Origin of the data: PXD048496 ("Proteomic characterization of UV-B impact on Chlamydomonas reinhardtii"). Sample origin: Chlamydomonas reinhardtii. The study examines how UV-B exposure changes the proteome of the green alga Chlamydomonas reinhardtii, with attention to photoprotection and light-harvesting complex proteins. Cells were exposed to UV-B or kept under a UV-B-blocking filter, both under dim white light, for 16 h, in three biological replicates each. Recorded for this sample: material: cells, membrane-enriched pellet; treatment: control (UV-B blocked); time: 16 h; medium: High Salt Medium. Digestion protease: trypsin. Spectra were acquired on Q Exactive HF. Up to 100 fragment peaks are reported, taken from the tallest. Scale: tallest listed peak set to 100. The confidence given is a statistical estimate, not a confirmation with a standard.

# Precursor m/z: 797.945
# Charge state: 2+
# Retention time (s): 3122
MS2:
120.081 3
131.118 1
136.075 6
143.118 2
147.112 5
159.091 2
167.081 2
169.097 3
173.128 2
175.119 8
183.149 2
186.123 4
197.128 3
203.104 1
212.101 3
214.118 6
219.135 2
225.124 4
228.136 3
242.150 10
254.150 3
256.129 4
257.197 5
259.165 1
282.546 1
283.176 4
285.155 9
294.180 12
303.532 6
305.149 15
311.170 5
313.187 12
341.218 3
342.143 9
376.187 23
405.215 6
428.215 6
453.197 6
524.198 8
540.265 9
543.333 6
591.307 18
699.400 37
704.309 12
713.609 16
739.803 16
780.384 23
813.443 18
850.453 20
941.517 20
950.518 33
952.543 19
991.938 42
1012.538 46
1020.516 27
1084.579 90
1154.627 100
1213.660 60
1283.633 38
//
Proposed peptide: LQAAGLDLNPEGGLVK
ID confidence: fairly high
Also possible: none close
Mods: none
Formula: C70H119N19O23
What each peak is:
y11 1154.627
y7 699.400
y8 813.443
b3 313.187
b2 242.150
y1 147.112
b2-NH3 225.124